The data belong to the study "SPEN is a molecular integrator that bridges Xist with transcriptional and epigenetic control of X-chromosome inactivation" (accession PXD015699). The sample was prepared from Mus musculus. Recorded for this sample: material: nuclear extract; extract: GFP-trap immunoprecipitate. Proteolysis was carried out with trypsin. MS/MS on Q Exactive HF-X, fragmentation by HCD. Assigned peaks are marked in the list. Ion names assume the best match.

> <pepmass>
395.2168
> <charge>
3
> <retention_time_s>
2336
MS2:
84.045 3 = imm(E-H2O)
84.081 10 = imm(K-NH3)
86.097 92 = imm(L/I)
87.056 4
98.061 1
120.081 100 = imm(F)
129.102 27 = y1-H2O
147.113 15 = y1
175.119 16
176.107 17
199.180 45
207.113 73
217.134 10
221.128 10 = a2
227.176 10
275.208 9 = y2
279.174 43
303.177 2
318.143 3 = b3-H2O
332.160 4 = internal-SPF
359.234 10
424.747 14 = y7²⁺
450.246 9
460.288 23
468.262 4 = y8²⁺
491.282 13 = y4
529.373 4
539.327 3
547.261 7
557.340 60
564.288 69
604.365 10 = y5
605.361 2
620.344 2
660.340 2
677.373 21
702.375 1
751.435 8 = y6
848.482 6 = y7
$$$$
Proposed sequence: FTSPFLSEKK (confident, 99%)
Elemental formula: C56H86N12O16
Calculated mass: 1182.6285 Da
Precursor mass error: +0.1 ppm
Bond coverage: 7 of 9
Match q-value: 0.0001
From protein: Inactive histone-lysine N-methyltransferase 2E (Kmt2e, Q3UG20)
Protein positions: 793-802
Neutral mass: 1182.629 Da
Order not fixed by the main ion series: F1-T2, S7-E8